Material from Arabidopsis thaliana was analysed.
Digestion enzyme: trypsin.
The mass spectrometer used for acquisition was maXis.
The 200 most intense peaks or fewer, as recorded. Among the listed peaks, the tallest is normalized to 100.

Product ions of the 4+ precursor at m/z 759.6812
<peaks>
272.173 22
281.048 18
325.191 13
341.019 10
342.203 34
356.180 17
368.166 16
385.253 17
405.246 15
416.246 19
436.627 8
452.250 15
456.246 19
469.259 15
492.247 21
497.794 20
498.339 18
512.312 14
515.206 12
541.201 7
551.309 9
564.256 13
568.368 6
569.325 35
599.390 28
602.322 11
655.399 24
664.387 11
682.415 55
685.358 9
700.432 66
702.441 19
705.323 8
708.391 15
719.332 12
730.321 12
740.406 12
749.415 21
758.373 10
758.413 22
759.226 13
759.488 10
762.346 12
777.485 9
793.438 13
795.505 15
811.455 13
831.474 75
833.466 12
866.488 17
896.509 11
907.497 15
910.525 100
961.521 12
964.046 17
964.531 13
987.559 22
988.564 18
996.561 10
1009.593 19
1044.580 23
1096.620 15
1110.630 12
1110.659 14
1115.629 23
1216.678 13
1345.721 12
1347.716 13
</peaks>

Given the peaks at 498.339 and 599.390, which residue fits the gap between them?
Gap 101.051: threonine (T), residue mass 101.048.

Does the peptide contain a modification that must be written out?
No reportable modification.

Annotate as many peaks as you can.
272.173 is y2 | 385.253 is y3 | 498.339 is y4 | 599.390 is y5 | 700.432 is y6 | 831.474 is y7 | 416.246 is y7++ | 987.559 is y9 | 1044.580 is y10 | 1115.629 is y11 | 1216.678 is y12 | 1345.721 is y13 | 456.246 is b4 | 569.325 is b5 | 682.415 is b6 | 795.505 is b7 | 910.525 is b8 | 1009.593 is b9 | 1110.630 is b10 | 342.203 is y6-NH3++ | 749.415 is y15-H2O++ | 551.309 is b5-H2O | 777.485 is b7-H2O | 988.564 is y9 iso1

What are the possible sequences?
VQDLLLLDVTPLSLGLETAGGVMTTLIPR 99%